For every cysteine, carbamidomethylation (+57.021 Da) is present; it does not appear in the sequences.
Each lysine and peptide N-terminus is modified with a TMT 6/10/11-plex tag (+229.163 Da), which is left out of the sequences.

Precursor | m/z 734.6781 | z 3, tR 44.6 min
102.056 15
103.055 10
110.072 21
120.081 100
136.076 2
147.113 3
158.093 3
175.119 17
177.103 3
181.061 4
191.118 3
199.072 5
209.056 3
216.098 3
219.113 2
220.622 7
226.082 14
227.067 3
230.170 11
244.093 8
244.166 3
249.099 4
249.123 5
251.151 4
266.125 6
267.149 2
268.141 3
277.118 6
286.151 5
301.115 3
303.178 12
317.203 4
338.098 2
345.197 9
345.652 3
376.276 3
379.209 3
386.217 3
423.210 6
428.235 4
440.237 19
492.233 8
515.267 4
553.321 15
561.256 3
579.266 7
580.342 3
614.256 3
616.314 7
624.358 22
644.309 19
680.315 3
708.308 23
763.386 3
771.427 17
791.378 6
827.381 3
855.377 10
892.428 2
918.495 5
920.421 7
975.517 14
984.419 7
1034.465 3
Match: DM[Oxidation]SEFENEGFFALHQR
Confidence in the match: 99%
Not ruled out: none
Theoretical neutral mass: 2201.0051 Da
Bond coverage: 14 of 15
Protein match: Protein kinase C theta type (Prkcq, Q02111)
Position in protein: 130-145
Neutral mass: 2201.012 Da
Order not shown by the fragments: N7-E8
Interpreted peaks:
y1: 175.12
y2: 303.18
y3: 440.24
y3++: 220.62
y4: 553.32
y5: 624.36
y6: 771.43
y6++: 386.22
y7: 918.50
y8: 975.52
b1: 345.20
b2: 492.23
b3: 579.27
b4: 708.31
b5: 855.38
b6: 984.42
y1-NH3: 158.09
y2-NH3: 286.15
y3-NH3: 423.21
b2-CH4SO: 428.24
b3-CH4SO: 515.27
b3-H2O: 561.26
b4-CH4SO: 644.31
b5-CH4SO: 791.38
b6-CH4SO: 920.42
b7-CH4SO: 1034.47
a1: 317.20
a4: 680.32
a5: 827.38
int. FA-CO: 191.12
int. EN-CO: 216.10
int. FA: 219.11
int. EN-H2O: 226.08
int. EN: 244.09
int. EF-CO: 249.12
int. LH: 251.15
int. HQ: 266.13
int. EF: 277.12
int. NEG: 301.12
int. LHQ: 379.21
Imm-E: 102.06
Imm-H: 110.07
Imm-F: 120.08
tag ion: 230.17

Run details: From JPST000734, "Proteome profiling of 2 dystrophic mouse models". The sample was prepared from Mus musculus. The sample: strain: C57BL/6 background; material: tibialis anterior muscle; health: mixed: healthy and Duchenne muscular dystrophy models; time: 80 weeks of age; multiplexed genotypes: wild type, mdx, mdx52 (3 mice each); fraction: IEF fraction 45. The peptides come from proteins digested with trypsin. MS instrument: Q Exactive | fragmentation: HCD.